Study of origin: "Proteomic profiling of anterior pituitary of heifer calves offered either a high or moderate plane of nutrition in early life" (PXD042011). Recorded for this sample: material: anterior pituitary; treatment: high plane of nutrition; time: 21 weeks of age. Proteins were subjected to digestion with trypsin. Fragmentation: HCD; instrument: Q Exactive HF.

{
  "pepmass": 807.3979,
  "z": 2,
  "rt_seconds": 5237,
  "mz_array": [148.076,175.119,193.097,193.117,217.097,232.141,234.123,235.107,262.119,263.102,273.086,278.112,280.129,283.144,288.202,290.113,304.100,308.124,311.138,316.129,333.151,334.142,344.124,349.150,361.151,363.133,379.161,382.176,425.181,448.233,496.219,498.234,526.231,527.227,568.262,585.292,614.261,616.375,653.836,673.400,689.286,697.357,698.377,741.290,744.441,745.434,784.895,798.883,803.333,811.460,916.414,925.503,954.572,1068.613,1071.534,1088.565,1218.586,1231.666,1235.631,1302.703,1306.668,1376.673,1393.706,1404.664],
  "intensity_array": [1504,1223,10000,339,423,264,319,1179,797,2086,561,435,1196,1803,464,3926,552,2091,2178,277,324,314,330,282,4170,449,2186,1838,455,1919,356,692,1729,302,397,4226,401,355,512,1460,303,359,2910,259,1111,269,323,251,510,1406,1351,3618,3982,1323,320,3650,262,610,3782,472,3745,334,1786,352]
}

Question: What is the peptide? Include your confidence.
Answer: [Carbamidomethyl]-YSAFYNLLHC[Carbamidomethyl]LR
Probability: 90%

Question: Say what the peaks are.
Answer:
| m/z | ion |
|---|---|
| 175.119 | y1 |
| 193.097 | a1 |
| 278.112 | internal YN |
| 280.129 | a2 |
| 283.144 | internal FY-CO |
| 288.202 | y2 |
| 290.113 | b2-H2O |
| 308.124 | b2 |
| 311.138 | internal FY |
| 361.151 | b3-H2O |
| 379.161 | b3 |
| 382.176 | internal AFY |
| 425.181 | internal FYN |
| 448.233 | y3 |
| 496.219 | internal AFYN |
| 498.234 | a4 |
| 526.231 | b4 |
| 568.262 | y4-NH3 |
| 585.292 | y4 |
| 653.836 | y10(2+) |
| 689.286 | b5 |
| 697.357 | y11(2+) |
| 698.377 | y5 |
| 798.883 | precursor-NH3(2+) |
| 803.333 | b6 |
| 811.460 | y6 |
| 916.414 | b7 |
| 925.503 | y7 |
| 1071.534 | y8-NH3 |
| 1088.565 | y8 |
| 1235.631 | y9 |
| 1306.668 | y10 |
| 1376.673 | y11-NH3 |
| 1393.706 | y11 |